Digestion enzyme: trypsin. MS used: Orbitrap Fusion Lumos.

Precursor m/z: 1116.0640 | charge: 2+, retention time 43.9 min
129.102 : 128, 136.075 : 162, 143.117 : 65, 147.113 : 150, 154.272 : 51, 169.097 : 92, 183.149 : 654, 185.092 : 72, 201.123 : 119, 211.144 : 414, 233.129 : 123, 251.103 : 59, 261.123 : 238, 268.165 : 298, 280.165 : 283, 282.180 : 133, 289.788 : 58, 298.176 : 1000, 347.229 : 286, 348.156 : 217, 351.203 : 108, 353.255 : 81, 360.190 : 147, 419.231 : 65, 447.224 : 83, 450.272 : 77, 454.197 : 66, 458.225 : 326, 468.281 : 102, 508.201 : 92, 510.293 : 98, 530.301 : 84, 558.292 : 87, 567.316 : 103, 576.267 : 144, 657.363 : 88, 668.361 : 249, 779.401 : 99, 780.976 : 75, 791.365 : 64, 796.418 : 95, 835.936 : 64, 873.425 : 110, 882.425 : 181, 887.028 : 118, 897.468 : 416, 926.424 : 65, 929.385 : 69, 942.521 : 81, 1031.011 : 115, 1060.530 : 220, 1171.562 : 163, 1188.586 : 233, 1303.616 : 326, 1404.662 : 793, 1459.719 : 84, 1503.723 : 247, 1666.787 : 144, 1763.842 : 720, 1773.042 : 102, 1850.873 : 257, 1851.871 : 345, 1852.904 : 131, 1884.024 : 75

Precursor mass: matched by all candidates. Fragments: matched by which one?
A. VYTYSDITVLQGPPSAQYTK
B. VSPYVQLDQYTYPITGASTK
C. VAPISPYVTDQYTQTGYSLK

Chosen: C (VAPISPYVTDQYTQTGYSLK). b and y ions matched to peaks: 1 for A, 3 for B and 19 for C.

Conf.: 99%
Peak annotations: 129.102 -> y1-H2O, 136.075 -> imm Y, 143.117 -> a2, 147.113 -> y1, 169.097 -> int. AP, 183.149 -> int. PI-CO, 185.092 -> int. SP, 201.123 -> int. IS, 211.144 -> int. PI, 233.129 -> int. PY-CO, 251.103 -> int. YS, 261.123 -> int. PY, 268.165 -> b3, 280.165 -> int. PIS-H2O, 282.180 -> int. API, 298.176 -> int. PIS, 347.229 -> y3, 348.156 -> int. SPY, 360.190 -> int. PYV, 447.224 -> int. SPYV, 450.272 -> b5-H2O, 468.281 -> b5, 508.201 -> int. TDQY, 510.293 -> y4, 558.292 -> int. PISPY, 567.316 -> y5, 576.267 -> int. PYVTD, 657.363 -> int. PISPYV, 668.361 -> y6, 796.418 -> y7, 873.425 -> y15-H2O 2+, 882.425 -> y15 2+, 897.468 -> y8, 1031.011 -> y18 2+, 1060.530 -> y9, 1171.562 -> y10-NH3, 1188.586 -> y10, 1303.616 -> y11, 1404.662 -> y12, 1503.723 -> y13, 1666.787 -> y14, 1763.842 -> y15, 1850.873 -> y16, 1851.871 -> y16 isotope